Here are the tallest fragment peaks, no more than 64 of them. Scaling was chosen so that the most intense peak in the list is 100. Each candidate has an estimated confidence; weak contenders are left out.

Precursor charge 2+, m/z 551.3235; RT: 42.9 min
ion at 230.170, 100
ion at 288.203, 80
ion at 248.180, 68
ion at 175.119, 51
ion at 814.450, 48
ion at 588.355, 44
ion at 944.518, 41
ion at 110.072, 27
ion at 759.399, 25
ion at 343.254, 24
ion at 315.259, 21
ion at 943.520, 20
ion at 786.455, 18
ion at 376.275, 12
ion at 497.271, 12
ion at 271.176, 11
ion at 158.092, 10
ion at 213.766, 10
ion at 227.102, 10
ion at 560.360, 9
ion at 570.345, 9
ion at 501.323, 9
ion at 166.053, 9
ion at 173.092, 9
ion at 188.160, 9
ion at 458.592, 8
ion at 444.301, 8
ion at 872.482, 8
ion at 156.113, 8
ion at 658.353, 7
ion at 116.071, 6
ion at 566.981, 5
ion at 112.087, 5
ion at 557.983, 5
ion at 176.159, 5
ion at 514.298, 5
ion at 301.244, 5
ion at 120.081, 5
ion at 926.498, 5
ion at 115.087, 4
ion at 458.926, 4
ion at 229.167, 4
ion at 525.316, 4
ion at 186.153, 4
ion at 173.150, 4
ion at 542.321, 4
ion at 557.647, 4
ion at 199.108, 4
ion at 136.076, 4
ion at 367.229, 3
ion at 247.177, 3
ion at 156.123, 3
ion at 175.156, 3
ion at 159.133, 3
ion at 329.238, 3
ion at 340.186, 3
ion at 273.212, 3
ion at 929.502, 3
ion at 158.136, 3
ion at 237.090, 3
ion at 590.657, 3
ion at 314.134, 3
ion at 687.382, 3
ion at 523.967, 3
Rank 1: [TMT6plex]-ITGSPEIR (0.99)
Formula: C45[13C]4H85N12[15N]O15; Backbone bonds with an ion: 6 of 7; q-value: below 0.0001; Stretches of unproven order: P5-E6
Interpreted peaks:
| m/z | ion |
|---|---|
| 175.119 | y1 +R |
| 288.203 | y2 +I |
| 514.298 | y4 +PE |
| 658.353 | y6 +GS |
| 759.399 | y7 +T |
| 343.254 | b1 +[TMT6plex]-I |
| 444.301 | b2 +T |
| 501.323 | b3 +G |
| 588.355 | b4 +S |
| 814.450 | b6 +PE |
| 158.092 | y1-NH3 |
| 271.176 | y2-NH3 |
| 497.271 | y4-NH3 |
| 570.345 | b4-H2O |
| 315.259 | a1 |
| 560.360 | a4 |
| 786.455 | a6 |
| 542.321 | parent-H2O²⁺ |
| 199.108 | internal PE-CO |
| 227.102 | internal PE |
| 314.134 | internal SPE |
| 340.186 | internal PEI |
| 112.087 | R-NH3 immonium |
| 230.170 | cleaved tag |

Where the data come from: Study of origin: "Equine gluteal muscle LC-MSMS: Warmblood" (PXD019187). The analysed material came from Equus caballus. The study asks which molecular changes drive myofibrillar myopathy (MFM) in Warmblood horses. Gluteus medius biopsies from 5 MFM and 4 control Warmblood horses were profiled by TMT10 quantitative proteomics alongside a separate mRNA-seq dataset. Sample details: strain: Warmblood; material: gluteus medius muscle; mixed groups: myofibrillar myopathy and control horses in one TMT10 set; extract: RIPA buffer protein extract, tryptic peptides. Enzymatic digestion was performed using trypsin. Measurements were performed with Q Exactive HF as the instrument.